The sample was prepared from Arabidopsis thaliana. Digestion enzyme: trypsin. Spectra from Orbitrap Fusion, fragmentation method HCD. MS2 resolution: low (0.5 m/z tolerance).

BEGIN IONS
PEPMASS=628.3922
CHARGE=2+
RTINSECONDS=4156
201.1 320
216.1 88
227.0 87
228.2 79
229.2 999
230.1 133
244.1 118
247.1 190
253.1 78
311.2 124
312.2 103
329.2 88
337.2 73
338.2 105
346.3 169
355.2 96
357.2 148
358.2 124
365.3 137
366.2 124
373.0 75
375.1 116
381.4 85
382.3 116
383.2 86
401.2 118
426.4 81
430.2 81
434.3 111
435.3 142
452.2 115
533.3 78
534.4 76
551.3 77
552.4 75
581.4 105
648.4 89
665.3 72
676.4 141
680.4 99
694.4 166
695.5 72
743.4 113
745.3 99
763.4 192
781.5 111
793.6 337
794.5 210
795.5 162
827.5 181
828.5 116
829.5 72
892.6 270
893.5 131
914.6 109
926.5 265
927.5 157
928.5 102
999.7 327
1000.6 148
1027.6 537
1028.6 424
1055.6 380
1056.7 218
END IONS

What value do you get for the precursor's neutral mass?
A neutral mass of 1254.770 Da follows from (m/z − 1.00728) × 2.

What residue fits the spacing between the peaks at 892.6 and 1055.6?
A difference of 163.0 is observed; it matches tyrosine (Y), residue mass 163.1.

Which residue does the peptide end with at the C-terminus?
Leucine or isoleucine [L/I].

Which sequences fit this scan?
VTYVVRPVLPL
Posterior probability: 99%

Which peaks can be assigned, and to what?
ion	m/z
y2	229.2
b9	1027.6
b9 13C	1028.6
y9	1055.6
y7	793.6
a9	999.7
b2	201.1
y8	892.6
y9 13C	1056.7
y7 13C	794.5
b3-H2O	346.3
y6	694.4
a4	435.3
y8 13C	893.5
b8	914.6
y6 13C	695.5

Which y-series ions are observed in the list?
y2, y6, y7, y8 and y9.

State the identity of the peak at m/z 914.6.
The signal at m/z 914.6 is annotated b8: the first 8 residues (VTYVVRPV), charge 1+.

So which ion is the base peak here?
The peak at m/z 229.2 belongs to y2, i.e. the last 2 residues (PL), charge 1+.